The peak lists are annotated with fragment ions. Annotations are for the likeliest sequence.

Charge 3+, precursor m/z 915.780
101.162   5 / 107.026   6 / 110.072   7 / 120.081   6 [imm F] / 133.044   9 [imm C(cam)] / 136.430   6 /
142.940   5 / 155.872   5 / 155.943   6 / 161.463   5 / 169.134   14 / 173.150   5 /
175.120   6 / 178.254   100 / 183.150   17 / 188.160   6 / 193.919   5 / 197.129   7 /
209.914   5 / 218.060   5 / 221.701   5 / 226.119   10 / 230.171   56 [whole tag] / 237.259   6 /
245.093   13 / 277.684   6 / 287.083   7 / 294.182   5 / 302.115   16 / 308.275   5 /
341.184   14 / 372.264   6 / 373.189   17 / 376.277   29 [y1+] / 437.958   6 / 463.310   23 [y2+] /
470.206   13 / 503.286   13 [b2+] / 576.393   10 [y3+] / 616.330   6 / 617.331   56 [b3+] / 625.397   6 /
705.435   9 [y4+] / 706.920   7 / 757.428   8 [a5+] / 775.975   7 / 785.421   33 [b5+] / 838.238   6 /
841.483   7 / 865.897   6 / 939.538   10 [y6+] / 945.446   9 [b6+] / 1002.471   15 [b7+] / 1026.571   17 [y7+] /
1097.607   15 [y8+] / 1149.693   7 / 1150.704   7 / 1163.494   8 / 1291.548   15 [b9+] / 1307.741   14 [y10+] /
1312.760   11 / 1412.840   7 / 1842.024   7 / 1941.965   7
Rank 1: (tmt)-C(cam)LNPAC(cam)GC(cam)EM(ox)PLASSFELSK(tmt)
Posterior probability: 99%
PTMs: a TMT 6/10/11-plex tag on the N-terminus, carbamidomethylation on C1, carbamidomethylation on C6, carbamidomethylation on C8, oxidation on M10 and a TMT 6/10/11-plex tag on K20
Molecular formula: C110[13C]8H191N27[15N]2O37S4
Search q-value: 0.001
Source protein: DUF1156 domain-containing protein (Dhaf_0638, B8FV57)
Residues: 234-253
Organism: Desulfitobacterium hafniense
Measured neutral mass: 2744.318 Da

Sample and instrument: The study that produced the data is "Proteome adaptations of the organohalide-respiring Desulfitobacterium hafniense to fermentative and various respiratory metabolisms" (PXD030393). Sample species: Desulfitobacterium hafniense DCB-2. The protease used was trypsin. Spectra were recorded on Orbitrap Fusion Lumos using HCD fragmentation.